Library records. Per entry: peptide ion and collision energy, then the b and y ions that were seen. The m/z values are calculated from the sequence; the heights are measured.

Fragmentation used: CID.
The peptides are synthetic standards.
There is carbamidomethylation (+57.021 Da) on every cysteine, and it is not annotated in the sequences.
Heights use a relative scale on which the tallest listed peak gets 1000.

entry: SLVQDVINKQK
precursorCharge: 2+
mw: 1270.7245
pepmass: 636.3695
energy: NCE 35
Mz: [201.1234, 275.1714, 300.1918, 365.2345, 403.2664, 422.7480, 428.2504, 486.7773, 499.2875, 517.3093, 536.3115, 543.2773, 563.3168, 592.8535, 630.3933, 642.3457, 729.4617, 755.4298, 844.4887, 869.4727, 972.5472, 997.5677, 1071.6157, 1125.6262]
height: [122, 62, 111, 9, 69, 15, 28, 205, 30, 284, 1000, 103, 12, 118, 183, 40, 304, 60, 537, 28, 410, 46, 181, 167]
annotation: ["b2", "y2", "b3", "y6++", "y3", "y7++", "b4", "y8++", "b9++", "y4", "y9++", "b5", "b10++", "y10++", "y5", "b6", "y6", "b7", "y7", "b8", "y8", "b9", "y9", "b10"]

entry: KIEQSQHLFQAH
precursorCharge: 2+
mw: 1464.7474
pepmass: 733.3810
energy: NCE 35
Mz: [227.1139, 242.1863, 355.1725, 371.2289, 376.6956, 426.2221, 484.2408, 499.2875, 502.2408, 548.2701, 556.2984, 586.3195, 612.7914, 615.3250, 620.3276, 655.8462, 669.3335, 714.3781, 752.3839, 851.4370, 880.4424, 964.5211, 967.4744, 1095.5330, 1111.5895, 1224.5756, 1239.6481, 1310.6852, 1337.6597]
height: [123, 9, 75, 75, 2, 20, 27, 32, 421, 31, 57, 25, 340, 252, 294, 615, 517, 135, 325, 275, 56, 531, 297, 171, 473, 144, 449, 1000, 31]
annotation: ["y2", "b2", "y3", "b3", "y6++", "b7++", "y8++", "b4", "y4", "y9++", "b9++", "b5", "y10++", "y5", "b10++", "b11++", "y11++", "b6", "y6", "b7", "y7", "b8", "y8", "y9", "b9", "y10", "b10", "b11", "y11"]

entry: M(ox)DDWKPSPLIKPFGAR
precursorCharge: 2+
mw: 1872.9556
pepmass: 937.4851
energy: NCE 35
Mz: [263.0696, 303.1775, 378.0966, 450.2459, 451.2845, 487.2078, 499.8109, 543.3269, 543.7499, 547.2987, 564.1759, 591.8533, 600.2919, 655.9008, 664.3394, 675.3937, 692.2708, 712.8658, 748.9404, 786.4000, 788.4777, 789.3236, 806.4539, 814.9107, 850.4293, 863.9674, 876.3557, 901.5618, 973.4084, 998.6146, 1085.6466, 1086.4924, 1182.6993, 1199.5765, 1310.7943, 1327.6715, 1424.7242, 1496.8737, 1571.7926, 1628.8141, 1699.8512, 1726.9275]
height: [5, 5, 82, 4, 3, 4, 18, 8, 8, 131, 91, 100, 2, 67, 2, 101, 17, 4, 424, 4, 40, 16, 230, 7, 8, 11, 16, 30, 3, 99, 36, 19, 1000, 28, 54, 47, 1, 7, 4, 2, 13, 2]
annotation: ["b2", "y3", "b3", "y4", "y8++", "b8++", "y9++", "y10++", "b9++", "y5", "b4", "y11++", "b10++", "y12++", "b11++", "y6", "b5", "b12++", "y13++", "b13++", "y7", "b6", "y14++", "b14++", "b15++", "y15++", "b7", "y8", "b8", "y9", "y10", "b9", "y11", "b10", "y12", "b11", "b12", "y13", "b13", "b14", "b15", "y15"]

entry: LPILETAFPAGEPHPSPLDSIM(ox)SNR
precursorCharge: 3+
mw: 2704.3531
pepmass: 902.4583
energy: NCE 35
Mz: [262.1183, 289.1619, 318.6603, 324.2282, 362.1763, 376.1939, 419.6898, 437.3122, 476.2318, 524.7582, 566.3548, 568.2742, 616.8006, 667.4025, 685.3301, 723.3454, 733.8564, 737.3904, 738.4396, 785.9169, 798.3777, 826.8885, 838.3723, 862.4070, 877.9592, 885.5081, 910.9334, 934.5013, 951.4564, 982.5608, 984.4677, 992.0148, 1035.5308, 1048.5092, 1053.5979, 1070.5100, 1092.0728, 1110.6194, 1135.5413, 1165.5905, 1232.5940, 1239.6620, 1248.1154, 1369.6528, 1466.7057, 1473.7737, 1570.8264, 1595.7483, 1652.7697, 1657.8584, 1820.8596]
height: [3, 6, 2, 85, 3, 6, 8, 73, 7, 25, 116, 7, 95, 76, 48, 176, 506, 120, 230, 40, 27, 113, 99, 101, 38, 312, 271, 7, 15, 24, 1000, 80, 32, 85, 29, 850, 12, 24, 617, 20, 426, 177, 254, 7, 76, 29, 6, 4, 6, 7, 4]
annotation: ["y4++", "y2", "y5++", "b3", "y6++", "y3", "y7++", "b4", "y8++", "y9++", "b5", "y10++", "y11++", "b6", "y12++", "y6", "y13++", "b14++", "b7", "b15++", "y14++", "y15++", "y7", "y16++", "b17++", "b8", "y17++", "b18++", "y8", "b9", "y18++", "b19++", "b20++", "y9", "b10", "y20++", "b21++", "b11", "y10", "b22++", "y11", "b12", "y23++", "y12", "y13", "b14", "b15", "y14", "y15", "b16", "y17"]

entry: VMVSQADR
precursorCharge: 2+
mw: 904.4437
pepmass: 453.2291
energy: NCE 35
Mz: [175.1190, 231.1162, 245.1244, 290.1459, 330.1846, 338.1747, 361.1830, 403.6949, 417.2166, 489.2416, 545.2752, 576.2736, 616.3123, 675.3420, 731.3392, 806.3825]
height: [9, 383, 1, 5, 126, 81, 16, 62, 33, 77, 1, 467, 1, 1000, 7, 37]
annotation: ["y1", "b2", "y4++", "y2", "b3", "y6++", "y3", "y7++", "b4", "y4", "b5", "y5", "b6", "y6", "b7", "y7"]

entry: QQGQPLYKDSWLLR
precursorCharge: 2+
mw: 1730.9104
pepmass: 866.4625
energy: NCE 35
Mz: [257.1244, 288.2030, 314.1459, 401.2871, 442.2045, 459.2638, 539.2573, 573.2829, 587.3664, 597.3375, 645.8639, 652.3413, 666.3226, 674.3984, 709.8932, 738.4039, 779.4066, 789.4254, 802.4332, 815.4046, 917.5203, 943.4996, 1058.5265, 1080.5836, 1145.5586, 1193.6677, 1290.7205, 1331.6378, 1418.7791, 1444.7219, 1475.8005, 1557.8060]
height: [21, 42, 75, 101, 80, 44, 97, 129, 277, 116, 483, 118, 196, 780, 92, 755, 333, 543, 716, 580, 480, 50, 156, 423, 98, 108, 1000, 75, 48, 19, 133, 106]
annotation: ["b2", "y2", "b3", "y3", "b4", "y7++", "b5", "b10++", "y4", "y9++", "y10++", "b6", "b11++", "y5", "y11++", "y12++", "b13++", "y6", "y13++", "b7", "y7", "b8", "b9", "y8", "b10", "y9", "y10", "b11", "y11", "b12", "y12", "b13"]

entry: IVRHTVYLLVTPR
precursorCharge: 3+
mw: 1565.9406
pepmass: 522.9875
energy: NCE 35
Mz: [175.1190, 185.1341, 187.1133, 213.1598, 236.6475, 272.1717, 293.1896, 304.1874, 349.7316, 353.7216, 369.2609, 373.2194, 431.2633, 435.2532, 472.2878, 480.7975, 491.7953, 506.3198, 531.3213, 548.3373, 585.3719, 597.8715, 607.3674, 648.3953, 677.9013, 696.9218, 698.4559, 706.4359, 727.4355, 861.5193, 869.4992, 960.5877, 982.5833, 1061.6354, 1095.6674]
height: [48, 34, 5, 40, 5, 113, 30, 63, 23, 316, 19, 363, 87, 434, 900, 35, 833, 122, 6, 1000, 632, 299, 56, 84, 74, 10, 209, 185, 19, 337, 85, 8, 56, 1, 9]
annotation: ["y1", "b3++", "y3++", "b2", "y4++", "y2", "y5++", "b5++", "y6++", "b6++", "b3", "y3", "y7++", "b7++", "y4", "y8++", "b8++", "b4", "y9++", "b9++", "y5", "b10++", "b5", "b11++", "y11++", "b12++", "y6", "b6", "y12++", "y7", "b7", "y8", "b8", "y9", "b9"]

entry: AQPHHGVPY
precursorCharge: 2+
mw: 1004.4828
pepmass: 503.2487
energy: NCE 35
Mz: [182.0812, 200.1030, 279.1339, 286.1404, 286.6450, 297.1557, 314.6512, 355.1745, 364.1854, 378.2024, 403.7008, 412.7117, 434.2146, 435.2238, 467.7301, 571.2736, 572.2827, 628.2950, 709.3416, 727.3634, 806.3944, 824.4162]
height: [26, 86, 932, 3, 1, 3, 1, 3, 9, 4, 151, 107, 10, 6, 13, 12, 14, 8, 14, 1000, 248, 8]
annotation: ["y1", "b2", "y2", "b5++", "y5++", "b3", "b6++", "y6++", "b7++", "y3", "y7++", "b8++", "b4", "y4", "y8++", "b5", "y5", "b6", "y6", "b7", "y7", "b8"]

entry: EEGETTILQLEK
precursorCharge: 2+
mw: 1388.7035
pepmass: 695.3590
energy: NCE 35
Mz: [259.0925, 276.1554, 316.1139, 372.2367, 389.2395, 422.7606, 445.1565, 473.2844, 517.2980, 537.8057, 546.2042, 566.3164, 630.3821, 647.2519, 743.4662, 760.3359, 844.5139, 873.4200, 945.5615, 1001.4786, 1074.6041, 1114.5626, 1131.6256, 1243.6052, 1260.6682]
height: [29, 95, 7, 5, 239, 13, 33, 18, 442, 5, 49, 78, 1000, 38, 438, 103, 480, 67, 760, 72, 36, 66, 233, 100, 8]
annotation: ["b2", "y2", "b3", "y6++", "y3", "y7++", "b4", "y8++", "y4", "y9++", "b5", "y10++", "y5", "b6", "y6", "b7", "y7", "b8", "y8", "b9", "y9", "b10", "y10", "b11", "y11"]

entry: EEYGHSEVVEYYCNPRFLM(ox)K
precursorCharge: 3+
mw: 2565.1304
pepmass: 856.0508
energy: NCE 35
Mz: [259.0925, 294.1482, 352.1377, 404.2309, 407.2323, 416.6590, 422.1558, 461.2524, 466.1932, 479.1772, 541.2677, 554.3007, 580.2487, 616.2361, 622.7994, 661.7804, 703.2682, 704.3311, 710.4018, 743.3121, 768.8524, 807.4545, 818.3865, 823.3274, 832.3108, 867.9207, 880.3489, 921.4975, 928.8752, 931.3792, 932.4420, 975.9581, 1006.9258, 1030.4476, 1080.4600, 1081.5281, 1137.0021, 1159.4902, 1210.5198, 1219.0511, 1244.5914, 1322.5536, 1407.6548, 1485.6168, 1536.6974, 1635.7657, 1645.6475, 1759.6904]
height: [27, 45, 9, 73, 18, 3, 17, 28, 3, 9, 79, 31, 20, 91, 69, 47, 57, 411, 27, 86, 235, 292, 251, 318, 49, 154, 2, 122, 9, 94, 294, 1000, 25, 66, 20, 205, 54, 128, 207, 5, 86, 67, 29, 16, 25, 3, 5, 12]
annotation: ["b2", "y2", "b6++", "y6++", "y3", "b7++", "b3", "y7++", "b8++", "b4", "y8++", "y4", "b10++", "b5", "y9++", "b11++", "b6", "y10++", "y5", "b12++", "y11++", "y6", "y12++", "b13++", "b7", "y13++", "b14++", "y7", "b15++", "b8", "y14++", "y15++", "b16++", "b9", "b17++", "y8", "b18++", "b10", "b19++", "y19++", "y9", "b11", "y10", "b12", "y11", "y12", "b13", "b14"]

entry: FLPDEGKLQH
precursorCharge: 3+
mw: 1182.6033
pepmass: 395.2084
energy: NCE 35
Mz: [156.0768, 199.1133, 261.1598, 263.1608, 284.1353, 291.6715, 356.1928, 358.2125, 397.2194, 413.7063, 450.7449, 462.2327, 473.2395, 514.7742, 518.7747, 525.3143, 582.3358, 602.2820, 659.3035, 711.3784, 787.3985, 826.4053]
height: [3, 1, 123, 1, 1, 12, 9, 1, 1, 2, 1, 1000, 2, 1, 12, 1, 1, 3, 1, 2, 1, 1]
annotation: ["y1", "y3++", "b2", "y4++", "y2", "y5++", "y6++", "b3", "y3", "y7++", "b8++", "y8++", "b4", "b9++", "y9++", "y4", "y5", "b5", "b6", "y6", "b7", "y7"]